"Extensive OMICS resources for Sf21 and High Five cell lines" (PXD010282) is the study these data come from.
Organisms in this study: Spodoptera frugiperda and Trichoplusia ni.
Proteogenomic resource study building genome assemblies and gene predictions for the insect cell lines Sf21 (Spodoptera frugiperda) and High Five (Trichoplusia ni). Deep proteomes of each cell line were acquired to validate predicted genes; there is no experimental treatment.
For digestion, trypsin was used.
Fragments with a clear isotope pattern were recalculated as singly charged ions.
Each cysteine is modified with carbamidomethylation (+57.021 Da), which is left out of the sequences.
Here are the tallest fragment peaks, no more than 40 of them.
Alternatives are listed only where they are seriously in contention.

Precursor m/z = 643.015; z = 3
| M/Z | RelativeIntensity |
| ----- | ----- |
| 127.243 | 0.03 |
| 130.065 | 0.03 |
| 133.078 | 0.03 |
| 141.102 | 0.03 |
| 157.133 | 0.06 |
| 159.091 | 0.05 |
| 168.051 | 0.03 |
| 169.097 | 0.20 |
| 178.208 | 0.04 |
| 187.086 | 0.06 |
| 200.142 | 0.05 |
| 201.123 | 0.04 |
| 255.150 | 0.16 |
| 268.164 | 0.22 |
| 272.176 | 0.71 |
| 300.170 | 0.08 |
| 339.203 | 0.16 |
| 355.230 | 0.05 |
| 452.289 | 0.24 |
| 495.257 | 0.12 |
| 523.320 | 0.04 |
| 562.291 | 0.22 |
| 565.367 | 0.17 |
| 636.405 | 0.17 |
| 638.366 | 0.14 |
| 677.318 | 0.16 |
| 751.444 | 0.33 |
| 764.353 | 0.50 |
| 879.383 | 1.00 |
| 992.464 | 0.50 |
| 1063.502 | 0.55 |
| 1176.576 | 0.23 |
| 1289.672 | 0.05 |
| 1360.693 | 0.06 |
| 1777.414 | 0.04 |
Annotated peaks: 562.291: y5 | 677.318: y6 | 764.353: y7 | 879.383: y8 | 992.464: y9 | 1063.502: y10 | 1176.576: y11 | 1289.672: y12 | 1360.693: y13 | 300.170: b2 | 638.366: b6 | 751.444: b7 | 272.176: a2 | 141.102: internal PA-28 | 169.097: internal PA | 268.164: internal PAV | 339.203: internal PAVA | 355.230: internal AVAL | 452.289: internal PAVAL | 565.367: internal PAVALL | 159.091: imm. W
Leading candidate: WIPAVALLALDSDSQTAR (99%)
Modifications: none
Elemental formula: C86H139N23O27
Calculated monoisotopic mass: 1926.0211 Da
Explained intensity: 86%
Bonds covered: 10 of 17
From protein: Uncharacterized protein LOC113496305 (LOC113496305, A0A7E5VSC8)
Residues: 1383-1400
Organism: Trichoplusia ni